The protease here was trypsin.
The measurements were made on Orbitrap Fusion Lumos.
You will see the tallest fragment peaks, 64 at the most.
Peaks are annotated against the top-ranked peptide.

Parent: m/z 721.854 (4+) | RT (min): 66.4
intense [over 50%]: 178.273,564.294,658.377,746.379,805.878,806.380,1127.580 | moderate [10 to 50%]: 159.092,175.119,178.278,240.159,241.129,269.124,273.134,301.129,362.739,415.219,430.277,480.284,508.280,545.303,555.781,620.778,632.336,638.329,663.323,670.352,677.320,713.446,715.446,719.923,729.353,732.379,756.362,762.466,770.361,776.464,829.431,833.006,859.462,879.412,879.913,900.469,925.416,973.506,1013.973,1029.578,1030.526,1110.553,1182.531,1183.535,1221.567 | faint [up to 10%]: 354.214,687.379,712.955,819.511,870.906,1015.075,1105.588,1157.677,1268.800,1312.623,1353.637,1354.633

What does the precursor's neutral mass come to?
With 1.00728 as the proton mass, (m/z − 1.00728) × 4 = 2883.387 Da.

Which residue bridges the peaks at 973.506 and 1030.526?
The two peaks differ by 57.020; this matches glycine (G), residue mass 57.021.

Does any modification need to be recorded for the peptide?
None.

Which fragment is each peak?
* 159.09 = W immonium
* 175.12 = y1
* 269.12 = int PGN
* 273.13 = a2
* 301.13 = b2
* 430.28 = y4
* 545.30 = y5
* 555.78 = y11-NH3^2
* 564.29 = y11^2
* 620.78 = b10^2
* 632.34 = y6
* 677.32 = b11^2
* 729.35 = y7-NH3
* 746.38 = y7
* 770.36 = b12^2
* 805.88 = b13^2
* 806.38 = b13^2 isotope
* 859.46 = y8
* 870.91 = b14-NH3^2
* 879.41 = b14^2
* 879.91 = b14^2 isotope
* 973.51 = y9
* 1030.53 = y10
* 1110.55 = y11-NH3
* 1127.58 = y11
* 1353.64 = b11
* 1354.63 = b11 isotope

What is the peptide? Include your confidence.
* NWKPYHQDGNIWAFPGNINSDGVVR	confident, 99%

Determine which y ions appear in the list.
y1, y4, y5, y6, y7, y8, y9, y10 and y11.

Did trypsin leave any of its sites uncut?
None.